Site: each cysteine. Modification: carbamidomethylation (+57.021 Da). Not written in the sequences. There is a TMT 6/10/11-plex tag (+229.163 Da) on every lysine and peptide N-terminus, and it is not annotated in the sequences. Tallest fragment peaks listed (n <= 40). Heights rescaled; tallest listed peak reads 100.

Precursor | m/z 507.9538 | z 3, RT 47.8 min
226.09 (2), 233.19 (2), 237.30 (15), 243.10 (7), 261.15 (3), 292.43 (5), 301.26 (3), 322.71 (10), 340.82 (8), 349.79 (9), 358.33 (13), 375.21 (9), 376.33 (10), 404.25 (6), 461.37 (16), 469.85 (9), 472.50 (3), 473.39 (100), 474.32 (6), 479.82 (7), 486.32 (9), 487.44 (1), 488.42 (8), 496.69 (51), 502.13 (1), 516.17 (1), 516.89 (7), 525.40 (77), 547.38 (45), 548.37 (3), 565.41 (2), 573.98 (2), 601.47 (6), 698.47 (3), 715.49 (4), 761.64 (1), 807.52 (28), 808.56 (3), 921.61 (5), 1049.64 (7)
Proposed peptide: GPYPYNQPK
Posterior probability: 99%
Could also be: none
PTMs: only the fixed ones | Chemical formula: C66[13C]8H110N14[15N]2O18 | Precursor mass error: +0.2 ppm | Backbone bonds with an ion: 6 of 8 | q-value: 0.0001 | Observed mass: 1520.840 Da
Annotation: 376.33 y1, 473.39 y2, 237.30 y2²⁺, 601.47 y3, 301.26 y3²⁺, 715.49 y4, 488.42 y6²⁺, 547.38 b3, 322.71 b4²⁺, 807.52 b5, 404.25 b5²⁺, 921.61 b6, 461.37 b6²⁺, 1049.64 b7, 525.40 b7²⁺, 573.98 b8²⁺, 698.47 y4-NH3, 358.33 y4²⁺ or y1-H2O, 474.32 y2 isotope, 548.37 b3 isotope, 808.56 b5 isotope

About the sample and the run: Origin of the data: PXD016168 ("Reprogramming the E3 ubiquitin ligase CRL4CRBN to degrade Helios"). Origin (species): Homo sapiens. Conditions of this sample: run type: fraction series; strain: Jurkat; material: cells; health: T-cell acute lymphoblastic leukemia cell line; time: 4 hours; tmt channels: vehicle (DMSO) x3, ALV1 1 µM, ALV2 1 µM; fraction: 21. Cleavage enzyme: trypsin. These are CID spectra acquired on Orbitrap Fusion Lumos. Fragment tolerance: 0.5 m/z.